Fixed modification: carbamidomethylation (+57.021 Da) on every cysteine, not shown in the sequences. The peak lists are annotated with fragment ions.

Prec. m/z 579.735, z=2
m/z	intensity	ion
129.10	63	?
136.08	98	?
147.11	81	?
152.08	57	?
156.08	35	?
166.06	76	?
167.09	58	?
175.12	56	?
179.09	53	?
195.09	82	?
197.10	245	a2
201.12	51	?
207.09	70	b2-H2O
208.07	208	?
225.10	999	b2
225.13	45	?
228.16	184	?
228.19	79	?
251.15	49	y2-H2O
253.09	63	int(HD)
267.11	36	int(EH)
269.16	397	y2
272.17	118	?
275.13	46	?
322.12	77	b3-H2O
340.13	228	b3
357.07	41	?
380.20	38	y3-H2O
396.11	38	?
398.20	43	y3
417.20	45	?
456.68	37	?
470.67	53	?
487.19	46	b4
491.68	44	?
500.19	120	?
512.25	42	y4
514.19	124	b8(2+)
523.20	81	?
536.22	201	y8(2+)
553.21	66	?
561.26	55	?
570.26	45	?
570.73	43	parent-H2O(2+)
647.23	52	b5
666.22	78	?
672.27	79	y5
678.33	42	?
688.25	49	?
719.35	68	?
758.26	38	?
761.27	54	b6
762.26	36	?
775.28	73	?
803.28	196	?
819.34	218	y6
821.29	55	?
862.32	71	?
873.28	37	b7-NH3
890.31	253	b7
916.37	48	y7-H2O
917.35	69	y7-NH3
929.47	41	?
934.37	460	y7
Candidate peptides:
  SHDFCNEHL (99%)
Modified residues: only the fixed ones
Calculated mass: 1157.4560 Da
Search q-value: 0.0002
Protein: Prostate and testis expressed 1 (PATE1, F7AWN0)
Protein positions: 116-124
Taxon: Equus caballus
Order not shown by the fragments: none

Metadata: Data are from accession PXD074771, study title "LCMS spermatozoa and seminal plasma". This sample is of Equus caballus origin. Enzyme: trypsin. Measured on Q Exactive HF (HCD).